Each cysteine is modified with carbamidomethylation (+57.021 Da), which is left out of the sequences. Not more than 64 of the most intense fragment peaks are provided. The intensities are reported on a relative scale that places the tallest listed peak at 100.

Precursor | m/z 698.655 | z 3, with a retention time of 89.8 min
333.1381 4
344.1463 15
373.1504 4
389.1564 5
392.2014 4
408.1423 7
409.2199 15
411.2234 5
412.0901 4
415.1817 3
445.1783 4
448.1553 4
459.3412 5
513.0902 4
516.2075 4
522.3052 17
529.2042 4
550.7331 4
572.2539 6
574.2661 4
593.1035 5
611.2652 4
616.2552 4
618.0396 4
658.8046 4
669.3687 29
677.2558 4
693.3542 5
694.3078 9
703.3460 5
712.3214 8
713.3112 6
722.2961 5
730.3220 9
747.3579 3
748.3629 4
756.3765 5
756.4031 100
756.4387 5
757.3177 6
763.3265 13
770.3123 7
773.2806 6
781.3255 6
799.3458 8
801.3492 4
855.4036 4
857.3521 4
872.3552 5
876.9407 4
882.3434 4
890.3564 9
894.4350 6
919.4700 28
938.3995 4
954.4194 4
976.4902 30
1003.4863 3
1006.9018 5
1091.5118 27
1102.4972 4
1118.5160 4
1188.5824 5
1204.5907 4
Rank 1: EVDLDGTCLDGYSFIFSR [secure, 99%]
Mods: only the fixed ones
Observed mass: 2092.943 Da
Fragment ions: 409.2199: y3, 522.3052: y4, 669.3687: y5, 756.4031: y6, 919.4700: y7, 976.4902: y8, 1091.5118: y9, 1204.5907: y10, 344.1463: b3, 572.2539: b5, 730.3220: b7, 890.3564: b8, 611.2652: b6-H2O, 712.3214: b7-H2O, 872.3552: b8-H2O

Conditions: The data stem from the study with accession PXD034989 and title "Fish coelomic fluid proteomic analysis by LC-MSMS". Proteins were proteolysed with trypsin. Instrument for these spectra: timsTOF Pro.